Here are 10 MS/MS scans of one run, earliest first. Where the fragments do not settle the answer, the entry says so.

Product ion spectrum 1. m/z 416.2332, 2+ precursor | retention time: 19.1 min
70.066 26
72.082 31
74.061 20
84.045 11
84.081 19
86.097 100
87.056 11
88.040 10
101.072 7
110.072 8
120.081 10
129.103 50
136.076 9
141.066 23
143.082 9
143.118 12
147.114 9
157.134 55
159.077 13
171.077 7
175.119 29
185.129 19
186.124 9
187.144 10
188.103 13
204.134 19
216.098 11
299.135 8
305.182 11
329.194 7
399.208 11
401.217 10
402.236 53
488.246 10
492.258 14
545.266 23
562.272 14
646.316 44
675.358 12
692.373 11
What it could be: no peptide assigned

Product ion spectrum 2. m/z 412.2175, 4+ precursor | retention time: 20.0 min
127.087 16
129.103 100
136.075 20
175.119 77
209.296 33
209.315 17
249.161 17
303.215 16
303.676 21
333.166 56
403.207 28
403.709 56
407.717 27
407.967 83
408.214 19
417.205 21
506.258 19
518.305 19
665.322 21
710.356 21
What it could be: unassigned

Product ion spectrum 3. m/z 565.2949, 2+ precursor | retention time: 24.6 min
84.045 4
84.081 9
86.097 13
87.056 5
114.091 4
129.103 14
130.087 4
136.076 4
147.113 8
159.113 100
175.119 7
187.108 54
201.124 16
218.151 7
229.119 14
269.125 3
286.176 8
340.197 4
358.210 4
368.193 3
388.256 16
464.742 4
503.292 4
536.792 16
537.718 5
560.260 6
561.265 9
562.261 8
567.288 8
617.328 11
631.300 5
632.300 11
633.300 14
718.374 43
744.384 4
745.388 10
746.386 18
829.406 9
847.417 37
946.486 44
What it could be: no peptide assigned

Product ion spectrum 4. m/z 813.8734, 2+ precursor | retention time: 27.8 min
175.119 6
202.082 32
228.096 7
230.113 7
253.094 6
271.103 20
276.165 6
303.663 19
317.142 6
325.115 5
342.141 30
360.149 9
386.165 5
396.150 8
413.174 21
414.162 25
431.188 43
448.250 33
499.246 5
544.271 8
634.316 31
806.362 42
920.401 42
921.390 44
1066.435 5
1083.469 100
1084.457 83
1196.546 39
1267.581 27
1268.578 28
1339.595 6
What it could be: unknown

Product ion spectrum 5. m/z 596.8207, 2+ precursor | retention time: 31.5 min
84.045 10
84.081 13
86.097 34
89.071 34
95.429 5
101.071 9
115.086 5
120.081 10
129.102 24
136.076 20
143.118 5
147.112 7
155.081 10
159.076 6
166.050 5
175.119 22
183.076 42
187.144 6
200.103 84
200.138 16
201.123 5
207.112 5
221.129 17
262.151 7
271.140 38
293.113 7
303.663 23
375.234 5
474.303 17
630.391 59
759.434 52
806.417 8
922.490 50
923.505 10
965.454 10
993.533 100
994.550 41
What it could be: unknown

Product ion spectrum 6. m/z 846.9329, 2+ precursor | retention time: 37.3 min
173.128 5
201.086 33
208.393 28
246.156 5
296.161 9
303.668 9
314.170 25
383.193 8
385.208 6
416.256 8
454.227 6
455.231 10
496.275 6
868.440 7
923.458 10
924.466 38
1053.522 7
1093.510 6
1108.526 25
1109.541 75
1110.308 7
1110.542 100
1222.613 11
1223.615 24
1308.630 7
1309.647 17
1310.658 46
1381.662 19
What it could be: none found

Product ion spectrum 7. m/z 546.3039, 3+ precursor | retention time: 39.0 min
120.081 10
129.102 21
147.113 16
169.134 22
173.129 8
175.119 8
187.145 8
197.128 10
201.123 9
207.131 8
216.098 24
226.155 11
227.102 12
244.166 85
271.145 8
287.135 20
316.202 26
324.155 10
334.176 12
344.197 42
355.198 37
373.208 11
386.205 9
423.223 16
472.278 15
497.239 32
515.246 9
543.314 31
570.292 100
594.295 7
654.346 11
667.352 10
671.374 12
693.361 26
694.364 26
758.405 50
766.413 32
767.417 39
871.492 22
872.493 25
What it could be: unidentified

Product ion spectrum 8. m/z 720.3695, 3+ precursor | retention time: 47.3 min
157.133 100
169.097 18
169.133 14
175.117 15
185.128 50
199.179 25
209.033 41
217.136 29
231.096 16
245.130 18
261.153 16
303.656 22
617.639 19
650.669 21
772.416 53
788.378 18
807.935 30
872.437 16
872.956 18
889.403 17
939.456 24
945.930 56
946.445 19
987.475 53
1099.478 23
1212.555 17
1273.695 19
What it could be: not identified

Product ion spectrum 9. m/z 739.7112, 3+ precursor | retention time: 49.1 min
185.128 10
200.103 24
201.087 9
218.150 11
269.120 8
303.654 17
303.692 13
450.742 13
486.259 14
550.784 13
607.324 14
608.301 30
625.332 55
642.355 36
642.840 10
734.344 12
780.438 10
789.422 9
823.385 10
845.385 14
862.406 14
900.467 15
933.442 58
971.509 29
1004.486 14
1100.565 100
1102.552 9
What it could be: no reliable match

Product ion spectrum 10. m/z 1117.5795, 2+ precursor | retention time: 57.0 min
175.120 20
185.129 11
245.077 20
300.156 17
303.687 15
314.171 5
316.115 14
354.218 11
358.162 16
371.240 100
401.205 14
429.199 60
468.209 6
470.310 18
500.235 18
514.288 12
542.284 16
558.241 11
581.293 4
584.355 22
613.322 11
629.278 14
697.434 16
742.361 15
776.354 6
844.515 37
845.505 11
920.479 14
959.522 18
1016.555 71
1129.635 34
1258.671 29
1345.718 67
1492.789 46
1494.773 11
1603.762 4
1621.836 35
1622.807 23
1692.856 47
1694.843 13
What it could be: unknown

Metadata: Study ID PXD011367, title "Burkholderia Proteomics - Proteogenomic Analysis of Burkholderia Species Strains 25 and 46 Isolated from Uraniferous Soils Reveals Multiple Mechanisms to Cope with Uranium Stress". The sample was taken from Burkholderia sp. H5.7(2011). Enzyme: trypsin. Measurements were performed with Q Exactive as the instrument.